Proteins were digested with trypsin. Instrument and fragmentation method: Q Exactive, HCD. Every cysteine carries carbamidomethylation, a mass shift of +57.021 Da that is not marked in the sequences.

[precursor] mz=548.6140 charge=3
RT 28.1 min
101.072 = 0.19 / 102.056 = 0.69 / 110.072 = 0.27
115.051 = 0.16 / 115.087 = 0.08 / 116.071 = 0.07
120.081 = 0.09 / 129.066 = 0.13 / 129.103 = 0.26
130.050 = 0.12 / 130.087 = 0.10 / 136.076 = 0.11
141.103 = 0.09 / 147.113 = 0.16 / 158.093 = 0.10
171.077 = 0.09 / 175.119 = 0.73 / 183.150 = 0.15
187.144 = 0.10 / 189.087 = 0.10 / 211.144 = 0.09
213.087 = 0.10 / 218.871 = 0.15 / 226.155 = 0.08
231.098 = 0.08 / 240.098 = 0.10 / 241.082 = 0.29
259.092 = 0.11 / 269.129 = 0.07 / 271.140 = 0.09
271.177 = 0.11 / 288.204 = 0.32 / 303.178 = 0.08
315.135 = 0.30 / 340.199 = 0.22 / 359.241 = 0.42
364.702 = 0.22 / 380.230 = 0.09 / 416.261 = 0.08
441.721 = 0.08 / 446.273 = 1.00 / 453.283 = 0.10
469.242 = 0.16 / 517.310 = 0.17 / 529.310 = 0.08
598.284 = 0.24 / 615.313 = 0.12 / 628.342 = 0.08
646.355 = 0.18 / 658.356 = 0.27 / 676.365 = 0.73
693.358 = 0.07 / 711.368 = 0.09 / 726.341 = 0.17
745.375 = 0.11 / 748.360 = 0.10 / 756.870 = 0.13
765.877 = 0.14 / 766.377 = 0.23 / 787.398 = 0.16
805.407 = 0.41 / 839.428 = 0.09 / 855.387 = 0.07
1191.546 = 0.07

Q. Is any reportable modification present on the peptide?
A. Yes, it carries a diglycine remnant of ubiquitin on K3.

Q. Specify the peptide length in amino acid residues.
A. 13 residues long.

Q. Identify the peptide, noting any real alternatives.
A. IPK(+114.04)EEQEETSAIR
How sure: secure, 99%

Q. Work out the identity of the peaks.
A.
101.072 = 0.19 imm. Q / 102.056 = 0.69 imm. E / 110.072 = 0.27 unknown
115.051 = 0.16 unknown / 115.087 = 0.08 unknown / 116.071 = 0.07 unknown
120.081 = 0.09 unknown / 129.066 = 0.13 unknown / 129.103 = 0.26 unknown
130.050 = 0.12 unknown / 130.087 = 0.10 unknown / 136.076 = 0.11 unknown
141.103 = 0.09 unknown / 147.113 = 0.16 unknown / 158.093 = 0.10 y1-NH3
171.077 = 0.09 internal TS-H2O / 175.119 = 0.73 y1 / 183.150 = 0.15 a2
187.144 = 0.10 unknown / 189.087 = 0.10 internal TS / 211.144 = 0.09 b2
213.087 = 0.10 internal ET-H2O / 218.871 = 0.15 unknown / 226.155 = 0.08 unknown
231.098 = 0.08 internal ET / 240.098 = 0.10 unknown / 241.082 = 0.29 internal EE-H2O
259.092 = 0.11 internal EE / 269.129 = 0.07 unknown / 271.140 = 0.09 unknown
271.177 = 0.11 y2-NH3 / 288.204 = 0.32 y2 / 303.178 = 0.08 unknown
315.135 = 0.30 unknown / 340.199 = 0.22 internal PK(+114.04) / 359.241 = 0.42 y3
364.702 = 0.22 unknown / 380.230 = 0.09 unknown / 416.261 = 0.08 unknown
441.721 = 0.08 unknown / 446.273 = 1.00 y4 / 453.283 = 0.10 b3
469.242 = 0.16 internal PK(+114.04)E / 517.310 = 0.17 unknown / 529.310 = 0.08 y5-H2O
598.284 = 0.24 internal PK(+114.04)EE / 615.313 = 0.12 unknown / 628.342 = 0.08 unknown
646.355 = 0.18 unknown / 658.356 = 0.27 y6-H2O / 676.365 = 0.73 y6
693.358 = 0.07 b5-H2O / 711.368 = 0.09 b5 / 726.341 = 0.17 internal PK(+114.04)EEQ
745.375 = 0.11 unknown / 748.360 = 0.10 unknown / 756.870 = 0.13 y12-H2O++
765.877 = 0.14 y12++ / 766.377 = 0.23 y12++ 13C / 787.398 = 0.16 y7-H2O
805.407 = 0.41 y7 / 839.428 = 0.09 b6 / 855.387 = 0.07 internal PK(+114.04)EEQE
1191.546 = 0.07 y10

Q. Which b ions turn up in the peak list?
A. b2, b3, b5 and b6.